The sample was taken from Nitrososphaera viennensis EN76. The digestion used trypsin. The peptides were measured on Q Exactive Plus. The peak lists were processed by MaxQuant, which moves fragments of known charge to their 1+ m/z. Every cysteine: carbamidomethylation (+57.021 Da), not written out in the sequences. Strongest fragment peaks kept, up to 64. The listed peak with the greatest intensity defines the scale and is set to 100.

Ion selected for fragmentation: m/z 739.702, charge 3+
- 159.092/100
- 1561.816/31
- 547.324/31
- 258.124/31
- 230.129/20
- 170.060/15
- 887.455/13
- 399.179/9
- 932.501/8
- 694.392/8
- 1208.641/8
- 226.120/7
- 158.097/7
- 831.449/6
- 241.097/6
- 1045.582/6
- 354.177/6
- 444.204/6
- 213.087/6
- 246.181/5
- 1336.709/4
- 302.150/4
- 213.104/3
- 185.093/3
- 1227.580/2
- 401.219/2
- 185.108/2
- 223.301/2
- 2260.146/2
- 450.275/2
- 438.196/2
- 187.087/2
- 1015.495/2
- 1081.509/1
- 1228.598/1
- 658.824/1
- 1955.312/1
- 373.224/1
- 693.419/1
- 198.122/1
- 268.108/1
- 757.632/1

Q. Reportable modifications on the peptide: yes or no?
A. The answer is no.

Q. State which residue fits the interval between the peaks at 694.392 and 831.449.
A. Spacing 137.057 -> histidine (H), residue mass 137.059.

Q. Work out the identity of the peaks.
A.
- 246.18: y_2 +VK
- 450.28: y_4 +GF
- 547.32: y_5 +P
- 694.39: y_6 +F
- 831.45: y_7 +H
- 932.50: y_8 +T
- 1045.58: y_9 +L
- 1208.64: y_10 +Y
- 1336.71: y_11 +Q
- 1561.82: y_13 +PQ
- 887.46: y_15^2 +PD
- 258.12: b_2 +WA
- 444.20: b_3 +W
- 230.13: a_2
- 185.09: internal PD-CO
- 198.12: internal PQ-CO
- 213.09: internal PD
- 226.12: internal PQ
- 302.15: internal FPG
- 354.18: internal PQQ
- 401.22: internal PGFV
- 438.20: internal PDPQ
- 159.09: imm W

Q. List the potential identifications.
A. WAWPDPQQYLTHFPGFVK (prob. 99%)